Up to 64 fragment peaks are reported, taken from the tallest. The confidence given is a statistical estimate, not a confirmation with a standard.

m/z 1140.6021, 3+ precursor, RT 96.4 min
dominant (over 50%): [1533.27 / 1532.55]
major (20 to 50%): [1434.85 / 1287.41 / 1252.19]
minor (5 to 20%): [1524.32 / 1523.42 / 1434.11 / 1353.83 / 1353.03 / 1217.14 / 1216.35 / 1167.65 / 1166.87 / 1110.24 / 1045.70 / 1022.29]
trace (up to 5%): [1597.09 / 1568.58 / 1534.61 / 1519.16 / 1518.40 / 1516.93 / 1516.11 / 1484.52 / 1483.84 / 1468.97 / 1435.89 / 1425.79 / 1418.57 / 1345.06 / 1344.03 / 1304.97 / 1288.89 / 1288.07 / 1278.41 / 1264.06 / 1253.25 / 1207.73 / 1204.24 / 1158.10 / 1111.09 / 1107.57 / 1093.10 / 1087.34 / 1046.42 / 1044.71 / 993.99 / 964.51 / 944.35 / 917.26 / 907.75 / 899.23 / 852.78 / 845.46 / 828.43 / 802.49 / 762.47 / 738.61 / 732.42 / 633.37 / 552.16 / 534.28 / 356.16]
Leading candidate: VGAGAPVYMAAVLEYLTAEILELAGN(+0.98)AARDNKK, outside chance, 30% or VGAGAPVYMAAVLEYLTAEILELAGNAARDN(+0.98)KK, outside chance, 15% or VGAGAPVYMAAVLEYLTAEILELAGNAARDNKK picked at isotope +1, outside chance, 10% or another sequence or form, uncertain, 45%
Explained peaks (top candidate): 356.16 [b5], 1022.29 [y28 3+], 1045.70 [y10], 1166.87 [y21 2+], 1252.19 [b25 2+ or y23 2+], 1287.41 [y24 2+ or y12], 1353.03 [y25 2+], 1425.79 [y26-H2O 2+], 1434.85 [y26 2+], 1484.52 [y27 2+], 1532.55 [y28 2+], 1568.58 [y29 2+], 1597.09 [y30 2+]

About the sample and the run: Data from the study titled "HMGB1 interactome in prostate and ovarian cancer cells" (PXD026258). The material is from Homo sapiens. The peptides result from digestion with trypsin. Instrument: LTQ Orbitrap Velos, CID. Fragments were measured at unit resolution, so match them within 0.5 m/z.